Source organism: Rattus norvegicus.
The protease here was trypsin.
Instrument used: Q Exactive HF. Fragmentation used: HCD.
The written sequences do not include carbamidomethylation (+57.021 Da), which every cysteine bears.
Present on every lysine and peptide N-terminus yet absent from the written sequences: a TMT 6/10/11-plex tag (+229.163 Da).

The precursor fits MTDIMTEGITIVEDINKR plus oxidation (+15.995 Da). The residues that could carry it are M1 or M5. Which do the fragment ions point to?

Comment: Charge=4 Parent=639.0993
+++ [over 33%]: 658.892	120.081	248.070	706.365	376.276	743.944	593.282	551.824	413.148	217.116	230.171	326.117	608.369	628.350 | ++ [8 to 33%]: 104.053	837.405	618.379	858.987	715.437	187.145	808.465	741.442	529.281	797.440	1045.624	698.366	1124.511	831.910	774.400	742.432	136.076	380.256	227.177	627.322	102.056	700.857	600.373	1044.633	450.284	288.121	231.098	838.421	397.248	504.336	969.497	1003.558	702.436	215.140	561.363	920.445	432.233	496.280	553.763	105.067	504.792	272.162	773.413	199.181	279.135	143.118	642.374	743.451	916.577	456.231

The modified site is M1, giving M[Oxidation]TDIMTEGITIVEDINKR. The evidence from b(3) at 593.282 and b(4) at 706.365 fits M1 and not M5.

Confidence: 99%
Explained peaks: 658.892: y(9)^2, 706.365: b(4), 743.944: y(11)^2, 593.282: b(3), 551.824: y(7)^2, 230.171: tag ion, 608.369: y(8)^2, 104.053: Imm-M, 837.405: b(5), 858.987: y(13)^2, 715.437: y(10)^2, 808.465: y(12)^2, 529.281: b(3)-CH4SO, 1124.511: b(8), 380.256: y(4)^2, 102.056: Imm-E, 288.121: int. TEG, 920.445: b(6)-H2O, 272.162: int. GIT, 773.413: b(5)-CH4SO